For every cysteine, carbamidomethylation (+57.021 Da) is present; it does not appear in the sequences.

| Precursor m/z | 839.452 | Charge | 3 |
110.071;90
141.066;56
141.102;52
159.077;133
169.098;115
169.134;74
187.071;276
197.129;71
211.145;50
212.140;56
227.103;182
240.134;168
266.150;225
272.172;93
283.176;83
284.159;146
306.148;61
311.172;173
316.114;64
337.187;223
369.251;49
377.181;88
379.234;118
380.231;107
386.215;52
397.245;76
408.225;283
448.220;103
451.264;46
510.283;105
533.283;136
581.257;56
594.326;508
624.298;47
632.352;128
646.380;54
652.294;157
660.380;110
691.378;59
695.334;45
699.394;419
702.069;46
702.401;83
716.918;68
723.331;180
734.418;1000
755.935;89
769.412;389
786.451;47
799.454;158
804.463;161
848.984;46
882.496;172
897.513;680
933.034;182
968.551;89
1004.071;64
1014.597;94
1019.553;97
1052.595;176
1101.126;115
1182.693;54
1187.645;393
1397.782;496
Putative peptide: GEEPPAAAPVSLPLPAHLHVFNPR, probability 0.99
Chemical formula: C116H178N32O31; Neutral mass: 2515.334 Da; Order not fixed by the main ion series: G1-E2, P13-L14, P15-A16, P23-R24
Peak assignments:
110.071;90 "imm. H"
141.066;56 "?"
141.102;52 "PA-28 internal"
159.077;133 "a2"
169.098;115 "PA internal"
169.134;74 "PV-28 internal"
187.071;276 "b2"
197.129;71 "PV internal"
211.145;50 "LP internal"
212.140;56 "?"
227.103;182 "EP internal"
240.134;168 "PAA internal"
266.150;225 "PPA internal"
272.172;93 "y2"
283.176;83 "?"
284.159;146 "PVS internal"
306.148;61 "?"
311.172;173 "PAAA internal"
316.114;64 "b3"
337.187;223 "PPAA internal"
369.251;49 "?"
377.181;88 "?"
379.234;118 "PLPA internal"
380.231;107 "?"
386.215;52 "y3"
397.245;76 "PVSL internal"
408.225;283 "PPAAA internal"
448.220;103 "?"
451.264;46 "?"
510.283;105 "y8^2"
533.283;136 "y4"
581.257;56 "b6"
594.326;508 "y10^2"
624.298;47 "a7"
632.352;128 "y5"
646.380;54 "?"
652.294;157 "b7"
660.380;110 "?"
691.378;59 "?"
695.334;45 "a8"
699.394;419 "y12^2"
702.069;46 "?"
702.401;83 "?"
716.918;68 "?"
723.331;180 "b8"
734.418;1000 "y21^3"
755.935;89 "y13^2"
769.412;389 "y6"
786.451;47 "?"
799.454;158 "y14^2"
804.463;161 "?"
848.984;46 "y15^2"
882.496;172 "y7"
897.513;680 "y16^2"
933.034;182 "y17^2"
968.551;89 "y18^2"
1004.071;64 "y19^2"
1014.597;94 "?"
1019.553;97 "y8"
1052.595;176 "y20^2"
1101.126;115 "y21^2"
1182.693;54 "?"
1187.645;393 "y10"
1397.782;496 "y12"

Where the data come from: Fragmentation mode: HCD. Material: synthetic peptides.